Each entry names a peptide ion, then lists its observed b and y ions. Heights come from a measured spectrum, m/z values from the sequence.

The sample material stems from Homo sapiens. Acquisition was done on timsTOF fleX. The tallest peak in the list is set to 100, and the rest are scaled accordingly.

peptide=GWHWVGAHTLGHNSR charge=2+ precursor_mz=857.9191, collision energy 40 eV
262.151	11	y2
376.194	11	y3
381.167	60	b3
513.253	16	y4
567.246	100	b4
570.274	49	y5
666.315	56	b5
683.358	45	y6
723.336	19	b6
784.406	20	y7
794.373	31	b7
921.465	30	y8
931.432	13	b8
992.502	22	y9
1032.480	9	b9
1049.524	40	y10
1145.564	8	b10
1148.592	46	y11
1202.585	11	b11
1334.671	16	y12
1339.644	2	b12
1471.730	3	y13

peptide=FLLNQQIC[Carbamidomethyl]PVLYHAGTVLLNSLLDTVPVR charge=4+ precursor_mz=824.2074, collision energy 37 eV
261.160	7	b2
274.187	10	y2
371.240	28	y3
374.244	7	b3
456.779	10	y8 2+
470.309	11	y4
488.287	8	b4
557.317	21	y10 2+
571.356	62	y5
613.859	12	y11 2+
616.345	14	b5
670.401	8	y12 2+
686.383	100	y6
744.404	14	b6
798.970	3	y15 2+
799.467	99	y7
857.488	14	b7
877.956	10	b15 2+
912.551	21	y8
928.480	8	b16 2+
978.014	34	b17 2+
999.583	22	y9
1017.519	10	b8
1034.556	36	b18 2+
1041.091	7	y19 2+
1091.098	13	b19 2+
1113.626	12	y10
1114.571	5	b9
1139.152	15	y21 2+
1148.120	8	b20 2+
1191.636	11	b21 2+
1213.640	4	b10
1226.710	15	y11
1248.178	6	b22 2+
1326.724	8	b11
1489.787	2	b12

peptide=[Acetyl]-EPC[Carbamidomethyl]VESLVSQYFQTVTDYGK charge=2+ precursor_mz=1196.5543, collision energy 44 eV
204.134	31	y2
367.198	15	y3
429.144	13	b3
482.225	45	y4
583.272	100	y5
657.255	15	b5
682.341	27	y6
744.287	5	b6
783.388	41	y7
857.371	13	b7
911.447	30	y8
956.439	16	b8
1043.471	8	b9
1058.515	22	y9
1171.530	8	b10
1221.579	10	y10
1334.593	5	b11
1349.637	9	y11
1436.669	11	y12
1481.662	4	b12
1535.738	9	y13
1648.822	5	y14

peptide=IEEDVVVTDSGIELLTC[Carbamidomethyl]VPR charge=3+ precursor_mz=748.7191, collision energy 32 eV
243.134	24	b2
272.172	59	y2
371.240	26	y3
487.203	58	b4
494.268	72	y8 2+
531.271	79	y4
586.272	44	b5
632.318	100	y5
685.340	47	b6
730.874	57	y13 2+
745.403	43	y6
780.409	36	y14 2+
784.409	52	b7
829.943	17	y15 2+
858.487	57	y7
885.456	38	b8
987.529	36	y8
1087.515	14	b10
1100.613	15	y9
1144.537	7	b11
1157.635	43	y10
1244.667	26	y11
1257.621	30	b12
1359.694	12	y12
1386.663	49	b13
1499.748	40	b14

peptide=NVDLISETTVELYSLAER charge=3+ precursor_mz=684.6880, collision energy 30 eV
214.119	32	b2
304.162	42	y2
329.146	58	b3
375.199	42	y3
426.235	87	y7 2+
442.230	69	b4
488.283	31	y4
490.756	68	y8 2+
555.314	82	b5
575.315	41	y5
590.814	100	y10 2+
642.346	48	b6
738.378	83	y6
771.388	19	b7
805.917	55	y14 2+
851.462	82	y7
872.436	49	b8
973.484	30	b9
980.505	72	y8
1072.552	28	b10
1079.573	28	y9
1180.621	32	y10
1201.595	28	b11
1281.668	8	y11

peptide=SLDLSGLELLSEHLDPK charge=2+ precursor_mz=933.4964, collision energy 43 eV
244.166	71	y2
316.150	45	b3
472.277	59	y4
516.266	100	b5
573.288	64	b6
609.336	56	y5
738.378	91	y6
825.410	70	y7
928.499	78	b9
1041.583	34	b10
1051.578	57	y9
1180.621	48	y10
1622.827	72	b15